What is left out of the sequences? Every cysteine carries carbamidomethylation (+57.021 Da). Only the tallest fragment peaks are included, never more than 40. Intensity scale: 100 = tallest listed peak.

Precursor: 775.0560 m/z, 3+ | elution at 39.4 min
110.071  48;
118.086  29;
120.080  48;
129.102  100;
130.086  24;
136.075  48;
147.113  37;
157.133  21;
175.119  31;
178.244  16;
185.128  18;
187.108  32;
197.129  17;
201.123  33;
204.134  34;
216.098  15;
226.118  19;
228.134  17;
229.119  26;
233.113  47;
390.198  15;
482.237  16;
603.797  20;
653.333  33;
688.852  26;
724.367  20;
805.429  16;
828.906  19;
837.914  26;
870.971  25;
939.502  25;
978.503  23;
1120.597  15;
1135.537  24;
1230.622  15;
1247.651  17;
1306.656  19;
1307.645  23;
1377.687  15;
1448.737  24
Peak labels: y1 +V = 118.09, y2 +D = 233.11, b4 = 482.24, b9 = 978.50, b11^2 +NN = 603.80, b12^2 +V = 653.33, b13^2 +A = 688.85, b14^2 +A = 724.37, b17-18^2 = 837.91, imm. H = 110.07
First choice: KHSEPASQINNVAAGTSLGDLDV [0.90]
Modified residues: none
Formula: C97H159N29O37
Error: +0.4 ppm
Share of listed intensity explained: 27%
Cleavages seen: 8 of 22
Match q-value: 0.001
Measured neutral mass: 2322.146 Da
Cleavage: one end was not made by the enzyme
Residues whose order the peaks leave open: K1-E4, P5-I9, G15-L21

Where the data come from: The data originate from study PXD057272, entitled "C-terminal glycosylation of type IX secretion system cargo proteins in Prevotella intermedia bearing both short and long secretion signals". The sample comes from Prevotella intermedia ATCC 25611 = DSM 20706. Experimental condition: strain: ATCC 25611; medium: brain-heart infusion and tryptic soy broth with hemin, vitamin K and cysteine; time: 24 h growth. Proteins were proteolysed with trypsin. The spectra were recorded on Orbitrap Fusion Lumos.